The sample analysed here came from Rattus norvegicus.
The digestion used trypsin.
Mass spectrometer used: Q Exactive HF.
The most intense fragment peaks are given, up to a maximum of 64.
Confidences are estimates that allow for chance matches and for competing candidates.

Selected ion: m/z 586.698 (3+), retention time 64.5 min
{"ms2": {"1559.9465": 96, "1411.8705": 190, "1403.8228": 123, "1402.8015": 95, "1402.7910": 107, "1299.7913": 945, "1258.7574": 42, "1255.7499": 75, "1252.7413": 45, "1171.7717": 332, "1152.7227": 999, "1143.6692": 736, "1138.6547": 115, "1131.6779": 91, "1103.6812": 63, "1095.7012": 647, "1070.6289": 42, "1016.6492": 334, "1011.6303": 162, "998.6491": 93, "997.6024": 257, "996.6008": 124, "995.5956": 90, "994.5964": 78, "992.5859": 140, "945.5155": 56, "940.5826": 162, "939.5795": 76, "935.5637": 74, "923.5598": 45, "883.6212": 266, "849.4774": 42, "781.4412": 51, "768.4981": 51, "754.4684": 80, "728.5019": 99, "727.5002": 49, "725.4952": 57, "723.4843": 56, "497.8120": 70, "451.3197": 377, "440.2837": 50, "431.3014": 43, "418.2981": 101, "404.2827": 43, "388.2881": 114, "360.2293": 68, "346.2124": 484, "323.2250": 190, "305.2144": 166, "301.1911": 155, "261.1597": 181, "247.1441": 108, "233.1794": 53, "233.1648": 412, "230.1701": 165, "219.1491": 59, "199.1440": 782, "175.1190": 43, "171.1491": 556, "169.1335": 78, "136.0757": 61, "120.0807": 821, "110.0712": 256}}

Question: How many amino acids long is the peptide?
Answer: Residue count: 10.

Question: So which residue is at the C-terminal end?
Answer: Lysine, i.e. K.

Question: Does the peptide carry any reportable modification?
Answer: Yes, this peptide has a TMTpro tag on K9 and a TMTpro tag on K10.

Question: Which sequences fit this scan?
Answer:
1. VVFIFGPDK[+304.2071]K[+304.2071] 99%

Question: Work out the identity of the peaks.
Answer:
120.08	imm(F)
171.15	a2
199.14	b2
219.15	internal VF-CO
233.16	internal FI-CO
247.14	internal VF
261.16	internal FI
305.21	intact tag
346.21	b3
360.23	internal VFI
451.32	y1
883.62	y2
998.65	y3
1095.70	y4
1152.72	y5
1299.79	y6
1559.95	y8

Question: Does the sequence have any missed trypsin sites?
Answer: Uncut after K9; total 1.

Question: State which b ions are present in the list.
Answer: b2 and b3.